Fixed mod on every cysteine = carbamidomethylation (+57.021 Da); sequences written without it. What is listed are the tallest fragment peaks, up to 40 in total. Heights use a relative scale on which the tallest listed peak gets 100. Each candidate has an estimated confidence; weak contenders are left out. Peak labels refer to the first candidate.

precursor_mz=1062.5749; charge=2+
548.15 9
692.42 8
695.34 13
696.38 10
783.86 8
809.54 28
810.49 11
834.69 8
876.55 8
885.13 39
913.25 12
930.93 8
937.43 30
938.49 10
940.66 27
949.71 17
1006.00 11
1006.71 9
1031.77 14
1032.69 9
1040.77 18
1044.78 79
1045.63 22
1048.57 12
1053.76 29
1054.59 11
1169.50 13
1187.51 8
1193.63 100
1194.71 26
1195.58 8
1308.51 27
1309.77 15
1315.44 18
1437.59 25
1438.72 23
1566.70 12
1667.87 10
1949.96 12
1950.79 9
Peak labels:
548.15,y4
695.34,y5
809.54,y6
937.43,y7
1193.63,y9
1308.51,y10
1437.59,y11
1566.70,y12
783.86,y12²⁺
1667.87,y13
834.69,y13²⁺
885.13,y14²⁺
949.71,y15²⁺
1006.00,y16²⁺
1187.51,b10
1315.44,b11
1949.96,b16
1048.57,y8-NH3
913.25,b8-H2O
1169.50,b10-H2O
1053.76,precursor-H2O²⁺
810.49,y6+i
938.49,y7+i
1194.71,y9+i
1438.72,y11+i
1950.79,b16+i
First choice: LLETTEEDKQKNFLFLR
ID confidence: 99%
Modifications: none; Error: +4.2 ppm; Intensity explained: 68%; Bonds covered: 13 of 16; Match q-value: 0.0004; Protein: tRNA methyltransferase 10 homolog C (TRMT10C, Q7L0Y3)

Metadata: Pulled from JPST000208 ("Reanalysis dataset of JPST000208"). Taxonomy: Homo sapiens. Conditions of this sample: material: cultured cells; health: colorectal cancer; mixed cell lines: SW480 (non-metastatic) and SW620 (metastatic). Digestion of the proteins employed trypsin. MS/MS acquired on LTQ Orbitrap Velos. MS2 resolution: low (0.5 m/z tolerance).